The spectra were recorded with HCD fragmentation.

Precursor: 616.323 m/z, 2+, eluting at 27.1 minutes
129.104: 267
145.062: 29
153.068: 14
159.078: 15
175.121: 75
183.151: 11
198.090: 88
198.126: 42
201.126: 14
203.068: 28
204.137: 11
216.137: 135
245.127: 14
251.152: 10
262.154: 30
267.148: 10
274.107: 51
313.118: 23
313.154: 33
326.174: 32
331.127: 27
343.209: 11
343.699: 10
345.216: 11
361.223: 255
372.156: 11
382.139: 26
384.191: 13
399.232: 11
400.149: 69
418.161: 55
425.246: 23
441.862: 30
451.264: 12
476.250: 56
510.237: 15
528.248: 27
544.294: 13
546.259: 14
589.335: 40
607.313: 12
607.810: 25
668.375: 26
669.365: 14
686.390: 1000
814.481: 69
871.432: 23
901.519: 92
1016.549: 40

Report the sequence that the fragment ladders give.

The 2+ precursor at m/z 616.323 corresponds to a neutral mass of 1230.631 Da.

From the C-terminus, the y series, with water plus one proton (19.018) as its origin:
y1 175.121: +156.103 = R
y2 262.154: +87.033 = S
y3 361.223: +99.069 = V
y4 476.250: +115.027 = D
y5 589.335: +113.085 = L/I
y6 686.390: +97.055 = P
y7 814.481: +128.091 = K
y8 901.519: +87.038 = S
y9 1016.549: +115.030 = D
Whole peptide (MH+) minus the last y ion: 215.09 = perhaps N + T, or Q + S (order unknown)

b ions: N-terminus first, starting mass one proton (1.007):
b2 145.062: +144.055 = perhaps G + S (order unknown)
b 331.127: +186.065 = perhaps W, or A + D, or E + G (order unknown)
b 418.161: +87.034 = S
b 546.259: +128.098 = K
b 871.432: +325.173 = residues not identified by this step
Delta (MH+ - H2O - last b): 342.20 = perhaps R + W (order unknown)

Between the cleavages of b 145.062 and y 1016.549, by the precursor mass: 71.03 = A

Reading, N- to C-terminus: <gap 144.055>ADSKPLDVSR (unresolved stretches are given as masses). Any L could be I.

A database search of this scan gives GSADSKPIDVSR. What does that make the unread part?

144.055 Da is GS, whose residues add up to 144.053.
The whole peptide comes to 1230.620 Da, against 1230.631 measured.

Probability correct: 0.99
Labelled peaks: y6 686.390; y3 361.223; internal SK 216.137; y8 901.519; b3-H2O 198.090; y1 175.121; y7 814.481; b5-H2O 400.149; y4 476.250; b5 418.161; internal SAD 274.107; internal SK-H2O 198.126; y9 1016.549; y5 589.335; b7-H2O++ 313.154; internal PID 326.174; y2 262.154; b2 145.062; internal DS 203.068; b4 331.127; b6-H2O 528.248; y6-H2O 668.375; precursor-NH3++ 607.810; b4-H2O 313.118; b9 871.432; internal PIDV 425.246; internal SA 159.078; b6 546.259; y6-NH3 669.365; y2-NH3 245.127; y10++ 544.294; y8++ 451.264; precursor-H2O++ 607.313; y3-H2O 343.209; y7-NH3++ 399.232; y6++ 343.699